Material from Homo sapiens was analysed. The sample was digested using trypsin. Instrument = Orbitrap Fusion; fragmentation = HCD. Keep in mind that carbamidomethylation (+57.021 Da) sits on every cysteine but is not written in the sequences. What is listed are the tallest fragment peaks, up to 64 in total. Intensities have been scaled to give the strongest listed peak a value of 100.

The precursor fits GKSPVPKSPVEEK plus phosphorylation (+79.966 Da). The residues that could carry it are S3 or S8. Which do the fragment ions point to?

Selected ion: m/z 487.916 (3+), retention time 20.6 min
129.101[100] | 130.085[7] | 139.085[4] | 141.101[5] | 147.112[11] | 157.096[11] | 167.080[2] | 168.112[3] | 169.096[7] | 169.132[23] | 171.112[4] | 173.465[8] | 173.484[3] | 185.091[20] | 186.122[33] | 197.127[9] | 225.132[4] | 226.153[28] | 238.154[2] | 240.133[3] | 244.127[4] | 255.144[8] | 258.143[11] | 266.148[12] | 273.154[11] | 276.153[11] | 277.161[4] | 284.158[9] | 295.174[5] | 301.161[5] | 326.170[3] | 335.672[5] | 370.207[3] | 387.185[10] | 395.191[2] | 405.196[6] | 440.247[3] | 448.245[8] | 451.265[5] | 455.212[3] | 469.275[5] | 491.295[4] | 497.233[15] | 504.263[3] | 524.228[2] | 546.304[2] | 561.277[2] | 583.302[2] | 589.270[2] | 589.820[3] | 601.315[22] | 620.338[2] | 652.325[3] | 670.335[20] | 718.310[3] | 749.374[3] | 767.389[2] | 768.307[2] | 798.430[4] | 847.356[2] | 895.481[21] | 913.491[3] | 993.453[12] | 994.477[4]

Localization to S8 is in line with b3 at 273.154, y8++ at 497.233 and y8 at 993.453; localization to S3 is not. The modification is placed on S8, which gives GKSPVPKS(ph)PVEEK.

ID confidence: 99%
Ion assignments:
129.101: y1-H2O
130.085: y1-NH3
147.112: y1
157.096: int. SP-CO
167.080: int. SP-H2O
168.112: b2-H2O
169.096: b2-NH3
169.132: int. PV-CO
185.091: int. SP
186.122: b2
197.127: int. PV
226.153: int. PK
255.144: b3-H2O
258.143: y2-H2O
266.148: int. SPV-H2O
273.154: b3
276.153: y2
284.158: int. SPV
301.161: y5++
326.170: int. PVE
335.672: y6-H3PO4++
370.207: b4
387.185: y3-H2O
405.196: y3
448.245: y8-H3PO4++
451.265: b5-H2O
455.212: int. PVEE
469.275: b5
497.233: y8++
504.263: y4
546.304: y10-H3PO4++
583.302: y5-H2O
589.270: int. PVPKS(ph)
589.820: y11-H3PO4++
601.315: y5
670.335: y6-H3PO4
718.310: int. PKS(ph)PVE
768.307: y6
798.430: y7-H3PO4
895.481: y8-H3PO4
993.453: y8